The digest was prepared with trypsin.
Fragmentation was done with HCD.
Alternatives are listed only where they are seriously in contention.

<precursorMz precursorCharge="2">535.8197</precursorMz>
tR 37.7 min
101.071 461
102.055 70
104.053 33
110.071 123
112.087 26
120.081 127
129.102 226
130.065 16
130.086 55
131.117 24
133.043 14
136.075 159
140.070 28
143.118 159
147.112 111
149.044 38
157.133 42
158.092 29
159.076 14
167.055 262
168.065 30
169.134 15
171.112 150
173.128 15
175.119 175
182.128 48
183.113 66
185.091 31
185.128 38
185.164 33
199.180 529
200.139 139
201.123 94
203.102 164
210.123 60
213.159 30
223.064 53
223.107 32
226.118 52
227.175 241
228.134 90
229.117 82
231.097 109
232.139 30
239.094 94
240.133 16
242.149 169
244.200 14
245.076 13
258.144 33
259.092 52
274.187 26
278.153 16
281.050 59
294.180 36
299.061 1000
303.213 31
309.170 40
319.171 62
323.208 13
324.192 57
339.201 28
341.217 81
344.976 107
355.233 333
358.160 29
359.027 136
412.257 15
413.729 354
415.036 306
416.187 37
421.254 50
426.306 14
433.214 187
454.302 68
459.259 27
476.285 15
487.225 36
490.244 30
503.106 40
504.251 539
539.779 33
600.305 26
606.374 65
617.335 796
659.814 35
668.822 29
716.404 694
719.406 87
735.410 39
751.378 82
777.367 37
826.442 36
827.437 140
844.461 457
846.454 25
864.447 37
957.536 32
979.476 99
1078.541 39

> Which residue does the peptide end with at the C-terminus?
The residue is arginine (R).

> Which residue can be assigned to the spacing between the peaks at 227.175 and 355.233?
The peaks are 128.058 apart, matching glutamine (Q) with residue mass 128.059.

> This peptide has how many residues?
10 amino acid residues.

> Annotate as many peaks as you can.
y1 +R	175.119
y2 +G	232.139
y3 +S	319.171
y4 +N	433.214
y5 +A	504.251
y6 +I	617.335
y6 2+	309.170
y7 +V	716.404
y8 +Q	844.461
b2 +LL	227.175
b3 +Q	355.233
b4 +V	454.302
y1-NH3	158.092
y4-NH3	416.187
y5-NH3	487.225
y6-NH3	600.305
y8-NH3	827.437
y8-H2O 2+	413.729
a2	199.180
a4	426.306
internal-IA-CO	157.133
internal-IA	185.128
internal-VI-CO	185.164
internal-QV-CO	200.139
internal-VI	213.159
internal-QV	228.134
internal-LQ	242.149
internal-LQV	341.217
internal-QVIA	412.257
imm Q	101.071
imm R-NH3	112.087

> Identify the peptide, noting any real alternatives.
LLQVIANSGR
Assignment confidence: 0.99

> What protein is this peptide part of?
Armadillo-like helical domain containing protein 1 (ARMH1, Q6PIY5), residues 128 to 137.

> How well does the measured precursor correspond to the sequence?
m/z (calc) = 535.8195; error = +0.4 ppm.

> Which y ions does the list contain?
y1, y2, y3, y4, y5, y6, y7 and y8.